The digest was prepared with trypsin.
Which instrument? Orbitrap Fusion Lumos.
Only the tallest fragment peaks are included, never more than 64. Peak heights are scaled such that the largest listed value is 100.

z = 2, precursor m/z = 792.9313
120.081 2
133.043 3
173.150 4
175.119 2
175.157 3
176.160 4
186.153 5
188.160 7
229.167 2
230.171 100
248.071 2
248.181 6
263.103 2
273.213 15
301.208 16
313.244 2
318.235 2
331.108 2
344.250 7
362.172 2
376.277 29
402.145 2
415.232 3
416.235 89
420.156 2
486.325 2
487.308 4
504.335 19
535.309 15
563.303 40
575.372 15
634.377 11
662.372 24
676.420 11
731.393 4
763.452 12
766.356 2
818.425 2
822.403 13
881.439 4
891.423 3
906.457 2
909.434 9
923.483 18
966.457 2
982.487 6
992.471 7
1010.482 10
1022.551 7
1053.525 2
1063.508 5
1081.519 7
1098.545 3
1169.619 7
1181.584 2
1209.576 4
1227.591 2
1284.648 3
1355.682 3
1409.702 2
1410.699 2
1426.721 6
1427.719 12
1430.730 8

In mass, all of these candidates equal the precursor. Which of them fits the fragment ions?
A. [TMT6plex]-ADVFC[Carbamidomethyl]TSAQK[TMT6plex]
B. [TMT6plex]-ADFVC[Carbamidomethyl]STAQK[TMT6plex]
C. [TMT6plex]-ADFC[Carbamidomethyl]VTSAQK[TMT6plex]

Option B. Matched b and y ions by option: 14 for A, 18 for B and 14 for C.

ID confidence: very strong, 99%
Ions assigned: 120.081 is imm F; 133.043 is imm C(cam); 230.171 is cleaved tag; 248.071 is C[Carbamidomethyl]S internal; 263.103 is DF internal; 273.213 is a1; 301.208 is b1; 362.172 is DFV internal; 376.277 is y1; 416.235 is b2; 420.156 is C[Carbamidomethyl]STA internal; 486.325 is y2-H2O; 487.308 is y2-NH3; 504.335 is y2; 535.309 is a3; 563.303 is b3; 575.372 is y3; 634.377 is a4; 662.372 is b4; 676.420 is y4; 763.452 is y5; 822.403 is b5; 881.439 is a6; 891.423 is b6-H2O; 906.457 is y6-NH3; 909.434 is b6; 923.483 is y6; 982.487 is a7; 992.471 is b7-H2O; 1010.482 is b7; 1022.551 is y7; 1053.525 is a8; 1063.508 is b8-H2O; 1081.519 is b8; 1169.619 is y8; 1181.584 is a9; 1209.576 is b9; 1284.648 is y9